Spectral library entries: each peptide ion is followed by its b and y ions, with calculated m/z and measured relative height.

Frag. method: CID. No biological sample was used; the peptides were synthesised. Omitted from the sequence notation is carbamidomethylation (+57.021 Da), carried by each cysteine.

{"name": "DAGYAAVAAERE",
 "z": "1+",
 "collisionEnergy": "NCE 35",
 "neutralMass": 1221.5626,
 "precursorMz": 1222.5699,
 "mz": [648.299, 719.336, 745.384, 979.484, 1036.506, 1075.517, 1107.543],
 "intensity": [1, 1, 1, 2, 5, 14, 100],
 "ion": ["b7", "b8", "y7", "y9", "y10", "b11", "y11"]}

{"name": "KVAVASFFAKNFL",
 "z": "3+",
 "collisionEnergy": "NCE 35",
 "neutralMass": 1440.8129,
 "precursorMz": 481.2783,
 "mz": [278.676, 279.170, 296.676, 352.211, 370.211, 393.213, 398.276, 425.745, 443.745, 461.263, 469.313, 521.308, 522.779, 525.311, 556.345, 582.332, 592.345, 607.832, 655.866, 703.414, 739.414, 850.482, 921.519],
 "intensity": [1, 4, 5, 7, 47, 1, 4, 28, 12, 14, 30, 17, 5, 6, 14, 18, 49, 2, 100, 36, 27, 3, 1],
 "ion": ["b6^2", "y2", "y5^2", "b7^2", "y6^2", "y3", "b4", "b8^2", "y7^2", "b9^2", "b5", "y4", "y9^2", "b10^2", "b6", "b11^2", "y5", "y11^2", "b12^2", "b7", "y6", "b8", "b9"]}

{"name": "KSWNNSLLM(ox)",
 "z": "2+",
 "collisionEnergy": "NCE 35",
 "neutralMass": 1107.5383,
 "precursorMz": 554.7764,
 "mz": [166.053, 216.134, 279.137, 392.221, 402.214, 472.253, 479.253, 516.257, 593.296, 630.299, 707.339, 717.331, 830.416, 893.419, 943.500, 980.451],
 "intensity": [22, 2, 38, 7, 4, 4, 15, 5, 6, 6, 6, 9, 51, 3, 100, 2],
 "ion": ["y1", "b2", "y2", "y3", "b3", "b8^2", "y4", "b4", "y5", "b5", "y6", "b6", "b7", "y7", "b8", "y8"]}

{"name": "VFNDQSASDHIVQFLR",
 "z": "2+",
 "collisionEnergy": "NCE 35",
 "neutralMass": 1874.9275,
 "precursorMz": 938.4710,
 "mz": [288.203, 361.187, 435.271, 476.214, 557.804, 563.330, 593.322, 604.273, 636.838, 657.310, 662.398, 691.305, 700.868, 758.381, 762.342, 775.482, 815.403, 849.374, 851.415, 888.937, 912.541, 964.401, 1027.568, 1101.460, 1114.600, 1185.637, 1214.544, 1272.670, 1313.612, 1400.728, 1441.671, 1515.755, 1588.739, 1629.798, 1701.823],
 "intensity": [5, 3, 25, 9, 2, 63, 4, 6, 7, 2, 100, 14, 18, 13, 5, 44, 67, 3, 1, 28, 89, 8, 35, 32, 79, 55, 49, 66, 42, 11, 20, 7, 7, 4, 13],
 "ion": ["y2", "b3", "y3", "b4", "y9^2", "y4", "y10^2", "b5", "y11^2", "b12^2", "y5", "b6", "y12^2", "y13^2", "b7", "y6", "y14^2", "b8", "b15^2", "y15^2", "y7", "b9", "y8", "b10", "y9", "y10", "b11", "y11", "b12", "y12", "b13", "y13", "b14", "y14", "b15"]}

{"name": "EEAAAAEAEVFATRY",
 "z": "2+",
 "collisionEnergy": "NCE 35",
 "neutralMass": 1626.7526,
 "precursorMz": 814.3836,
 "mz": [330.130, 338.182, 401.167, 439.230, 472.204, 510.267, 543.241, 614.304, 657.336, 672.284, 723.847, 743.321, 756.404, 872.363, 885.446, 956.484, 971.432, 1085.526, 1118.500, 1156.563, 1189.537, 1227.600, 1290.585, 1298.638, 1369.675],
 "intensity": [4, 7, 2, 9, 4, 20, 5, 4, 32, 9, 100, 7, 12, 9, 14, 18, 23, 20, 20, 18, 14, 9, 9, 4, 2],
 "ion": ["b3", "y2", "b4", "y3", "b5", "y4", "b6", "y11^2", "y5", "b7", "b14^2", "b8", "y6", "b9", "y7", "y8", "b10", "y9", "b11", "y10", "b12", "y11", "b13", "y12", "y13"]}

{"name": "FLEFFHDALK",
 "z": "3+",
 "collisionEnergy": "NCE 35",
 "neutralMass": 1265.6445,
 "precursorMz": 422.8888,
 "mz": [147.113, 261.160, 292.164, 331.234, 365.698, 390.202, 439.232, 446.261, 503.753, 504.235, 560.295, 583.320, 730.388],
 "intensity": [1, 19, 1, 2, 3, 2, 12, 2, 100, 58, 47, 3, 3],
 "ion": ["y1", "b2", "y5^2", "y3", "y6^2", "b3", "y7^2", "y4", "y8^2", "b8^2", "y9^2", "y5", "y6"]}

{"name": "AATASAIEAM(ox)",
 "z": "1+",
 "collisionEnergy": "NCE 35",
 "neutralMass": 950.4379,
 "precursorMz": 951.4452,
 "mz": [315.166, 366.133, 402.198, 473.235, 479.217, 550.254, 586.320, 637.286, 708.323, 715.362, 786.399, 809.371],
 "intensity": [3, 18, 3, 26, 47, 42, 59, 30, 11, 74, 100, 18],
 "ion": ["b4", "y3", "b5", "b6", "y4", "y5", "b7", "y6", "y7", "b8", "b9", "y8"]}

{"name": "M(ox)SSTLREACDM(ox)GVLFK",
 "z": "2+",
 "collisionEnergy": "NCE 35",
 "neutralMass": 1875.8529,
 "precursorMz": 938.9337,
 "mz": [686.271, 710.391, 735.805, 792.347, 825.417, 865.416, 892.419, 1167.477, 1470.602, 1583.686],
 "intensity": [14, 86, 29, 43, 14, 29, 29, 100, 14, 14],
 "ion": ["b12^2", "y6", "b13^2", "b14^2", "y7", "y15^2", "b8", "b10", "b13", "b14"]}

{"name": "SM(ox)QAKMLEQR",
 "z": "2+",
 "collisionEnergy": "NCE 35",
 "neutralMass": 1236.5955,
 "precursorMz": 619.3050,
 "mz": [235.075, 303.178, 363.133, 432.220, 434.170, 502.271, 545.304, 562.265, 575.789, 676.345, 693.306, 804.440, 806.390, 875.477, 935.432, 1003.535, 1063.491],
 "intensity": [9, 82, 18, 36, 27, 18, 64, 27, 27, 100, 18, 55, 27, 45, 64, 36, 18],
 "ion": ["b2", "y2", "b3", "y3", "b4", "y8^2", "y4", "b5", "y9^2", "y5", "b6", "y6", "b7", "y7", "b8", "y8", "b9"]}

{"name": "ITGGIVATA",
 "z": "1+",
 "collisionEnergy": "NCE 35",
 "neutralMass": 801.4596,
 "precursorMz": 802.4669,
 "mz": [329.182, 361.208, 442.266, 474.292, 531.314, 541.334, 588.335, 612.372, 689.383, 713.419],
 "intensity": [13, 5, 24, 2, 2, 56, 10, 100, 5, 63],
 "ion": ["b4", "y4", "b5", "y5", "y6", "b6", "y7", "b7", "y8", "b8"]}

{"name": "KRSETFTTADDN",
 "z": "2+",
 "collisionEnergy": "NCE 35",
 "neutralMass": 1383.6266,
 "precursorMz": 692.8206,
 "mz": [248.088, 434.152, 501.278, 511.767, 535.199, 569.280, 602.326, 626.794, 628.773, 636.247, 749.394, 850.442, 951.489, 1022.527, 1137.553, 1256.539],
 "intensity": [1, 4, 5, 2, 8, 64, 7, 100, 6, 29, 12, 6, 2, 12, 3, 3],
 "ion": ["y2", "y4", "b4", "b9^2", "y5", "b10^2", "b5", "b11^2", "y11^2", "y6", "b6", "b7", "b8", "b9", "b10", "y11"]}